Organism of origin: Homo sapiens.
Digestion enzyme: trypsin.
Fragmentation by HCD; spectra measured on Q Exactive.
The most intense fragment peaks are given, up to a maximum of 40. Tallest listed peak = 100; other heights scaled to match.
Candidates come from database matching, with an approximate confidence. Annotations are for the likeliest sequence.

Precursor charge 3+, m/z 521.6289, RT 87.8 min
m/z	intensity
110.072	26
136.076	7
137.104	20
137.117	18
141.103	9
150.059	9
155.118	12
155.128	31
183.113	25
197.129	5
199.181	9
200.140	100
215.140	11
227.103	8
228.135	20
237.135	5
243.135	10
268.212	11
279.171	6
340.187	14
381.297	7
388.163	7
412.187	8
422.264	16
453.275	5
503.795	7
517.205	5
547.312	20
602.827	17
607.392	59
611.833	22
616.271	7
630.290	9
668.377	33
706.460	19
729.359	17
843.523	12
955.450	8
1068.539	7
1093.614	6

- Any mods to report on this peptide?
  Yes, a heavy SILAC label on K13.

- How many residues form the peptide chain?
  Peptide length = 13 residues.

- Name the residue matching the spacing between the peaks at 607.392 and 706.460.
  Gap: 99.068 | Match: valine (V) | Residue mass: 99.068

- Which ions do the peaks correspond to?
  155.128 (y1) | 268.212 (y2) | 381.297 (y3) | 607.392 (y5) | 706.460 (y6) | 843.523 (y7) | 422.264 (y7++) | 503.795 (y8++) | 1093.614 (y9) | 547.312 (y9++) | 611.833 (y10++) | 668.377 (y11++) | 228.135 (b2) | 137.117 (y1-H2O) | 602.827 (y10-H2O++) | 200.140 (a2) | 197.129 (VP internal) | 215.140 (LE-CO internal) | 227.103 (PE internal) | 237.135 (HV internal) | 243.135 (LE internal) | 340.187 (PEL internal) | 388.163 (SYH internal) | 453.275 (PELI internal) | 517.205 (ESYH internal) | 110.072 (immonium H) | 136.076 (immonium Y)

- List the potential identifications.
  NLLESYHVPELIK[Label:13C(6)15N(2)], very high

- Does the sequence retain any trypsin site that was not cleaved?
  The peptide contains none.

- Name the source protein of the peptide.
  Leucine-rich PPR motif-containing protein, mitochondrial (LRPPRC, P42704), residues 628 to 640.